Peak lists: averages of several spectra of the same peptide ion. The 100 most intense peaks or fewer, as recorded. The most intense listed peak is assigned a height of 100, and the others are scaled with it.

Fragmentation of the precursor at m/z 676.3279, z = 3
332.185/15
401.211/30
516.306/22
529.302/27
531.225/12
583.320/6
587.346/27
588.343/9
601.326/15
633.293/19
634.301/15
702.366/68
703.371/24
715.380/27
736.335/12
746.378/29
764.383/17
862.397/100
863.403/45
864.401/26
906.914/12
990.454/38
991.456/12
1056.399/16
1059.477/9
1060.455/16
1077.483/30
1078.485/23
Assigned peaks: [(332.185, "y3+"), (401.211, "b3+"), (516.306, "y5+"), (583.320, "b5-H2O+"), (587.346, "y6+"), (588.343, "y6+ 13C"), (601.326, "b5+"), (702.366, "y7+"), (703.371, "y7+ 13C"), (746.378, "b6-H2O+"), (764.383, "b6+"), (862.397, "y8+"), (863.403, "y8+ 13C"), (864.401, "y8+ 13C2"), (906.914, "y15++"), (990.454, "y9+"), (991.456, "y9+ 13C"), (1059.477, "y10-H2O+"), (1060.455, "y10-NH3+"), (1077.483, "y10+"), (1078.485, "y10+ 13C")]
Leading candidate: TIWISYWSQC[Carbamidomethyl]DAALGQK
Reliability: 99%
Modifications: carbamidomethylation on C10 | Chemical formula: C92H135N23O27S | Matched intensity: 82% | Bonds covered: 11 of 16 | Order taken from the database: T1-I2, I4-S5, A13-L14, G15-K17

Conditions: The sample was obtained from Zea mays. Fragmentation = CID.